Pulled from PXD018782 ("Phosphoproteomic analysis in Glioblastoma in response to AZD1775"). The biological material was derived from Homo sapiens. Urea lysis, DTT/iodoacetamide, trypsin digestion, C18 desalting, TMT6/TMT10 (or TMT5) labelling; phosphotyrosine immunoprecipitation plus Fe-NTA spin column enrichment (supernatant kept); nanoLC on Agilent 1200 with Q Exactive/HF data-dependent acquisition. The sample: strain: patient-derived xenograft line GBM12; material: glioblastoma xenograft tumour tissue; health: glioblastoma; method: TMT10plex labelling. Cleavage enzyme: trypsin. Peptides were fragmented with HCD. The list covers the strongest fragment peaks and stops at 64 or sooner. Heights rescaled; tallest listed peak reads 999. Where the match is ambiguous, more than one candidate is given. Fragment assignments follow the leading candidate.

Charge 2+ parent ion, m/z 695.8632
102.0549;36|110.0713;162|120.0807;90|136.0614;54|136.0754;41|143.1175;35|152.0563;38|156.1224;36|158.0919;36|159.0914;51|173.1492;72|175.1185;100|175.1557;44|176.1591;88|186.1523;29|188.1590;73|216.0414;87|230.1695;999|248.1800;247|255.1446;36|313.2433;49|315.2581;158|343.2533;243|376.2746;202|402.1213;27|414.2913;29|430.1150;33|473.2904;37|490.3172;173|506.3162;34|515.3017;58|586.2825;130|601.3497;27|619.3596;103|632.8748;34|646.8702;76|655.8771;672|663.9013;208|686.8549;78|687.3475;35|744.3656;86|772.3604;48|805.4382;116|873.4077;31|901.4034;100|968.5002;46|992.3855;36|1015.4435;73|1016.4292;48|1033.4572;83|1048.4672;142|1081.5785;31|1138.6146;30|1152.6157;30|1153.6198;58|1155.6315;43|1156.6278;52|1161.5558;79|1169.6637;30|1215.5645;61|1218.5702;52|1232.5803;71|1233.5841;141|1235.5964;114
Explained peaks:
376.2746 y1
619.3596 y4
805.4382 y5
1048.4672 y6
343.2533 b1
586.2825 b2
772.3604 b3
1015.4435 b6
601.3497 y4-H2O
315.2581 a1
744.3656 a3
646.8702 precursor-H3PO4(2+)
686.8549 precursor-H2O(2+)
687.3475 precursor-NH3(2+)
136.0754 immonium Y
159.0914 immonium W
216.0414 immonium Y(ph)
230.1695 cleaved tag
Likeliest peptide: (tmt)-LY(ph)WGDAK(tmt)
Assignment confidence: tentative
Next best: (tmt)-IY(ph)WGDAK(tmt) (tentative)
Mass alone cannot separate the I and L versions.
Precursor neutral mass: 1389.712 Da